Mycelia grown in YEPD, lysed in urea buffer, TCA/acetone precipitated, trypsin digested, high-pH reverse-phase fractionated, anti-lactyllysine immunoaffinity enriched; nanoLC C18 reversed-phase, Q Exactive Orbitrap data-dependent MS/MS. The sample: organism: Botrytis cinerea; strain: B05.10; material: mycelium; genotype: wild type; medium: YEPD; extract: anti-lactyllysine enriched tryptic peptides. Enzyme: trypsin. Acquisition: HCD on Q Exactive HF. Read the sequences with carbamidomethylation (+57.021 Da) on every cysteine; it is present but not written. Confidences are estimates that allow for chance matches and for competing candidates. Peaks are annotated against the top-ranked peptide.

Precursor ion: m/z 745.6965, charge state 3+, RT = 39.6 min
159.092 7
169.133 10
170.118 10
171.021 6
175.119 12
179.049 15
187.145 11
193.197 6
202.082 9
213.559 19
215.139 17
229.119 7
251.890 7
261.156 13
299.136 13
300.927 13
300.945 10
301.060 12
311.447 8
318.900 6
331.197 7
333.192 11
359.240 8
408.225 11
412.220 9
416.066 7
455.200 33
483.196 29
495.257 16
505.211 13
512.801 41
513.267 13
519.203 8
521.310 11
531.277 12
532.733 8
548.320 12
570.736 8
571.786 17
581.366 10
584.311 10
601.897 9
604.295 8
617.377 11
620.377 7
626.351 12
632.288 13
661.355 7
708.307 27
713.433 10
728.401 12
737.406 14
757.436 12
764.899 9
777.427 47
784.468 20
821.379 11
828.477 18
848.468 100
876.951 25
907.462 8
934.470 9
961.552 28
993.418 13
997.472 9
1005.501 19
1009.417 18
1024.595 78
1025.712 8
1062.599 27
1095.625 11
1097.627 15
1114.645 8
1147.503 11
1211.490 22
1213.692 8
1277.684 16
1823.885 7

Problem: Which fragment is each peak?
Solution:
b2 202.082
y2 261.156
y3 408.225
a5 455.200
b5 483.196
b11^2+ 505.211
y9^2+ 512.801
y4 521.310
y10^2+ 548.320
b12^2+ 570.736
int PVAHVL 617.377
y5 620.377
b8 708.307
y6 757.436
y7 828.477
y17^2+ 876.951
b11 1009.417
y9 1024.595
y10 1095.625
b13-CH4SO 1147.503
b13 1211.490

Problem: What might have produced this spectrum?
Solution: SNSGHPGAPM[Oxidation]GMAPVAHVLFNK
Probability correct: 90%
Not ruled out: SNSGHPGAPMGM[Oxidation]APVAHVLFNK (confidence 5%)
Positional isomers that this scan does not fully resolve.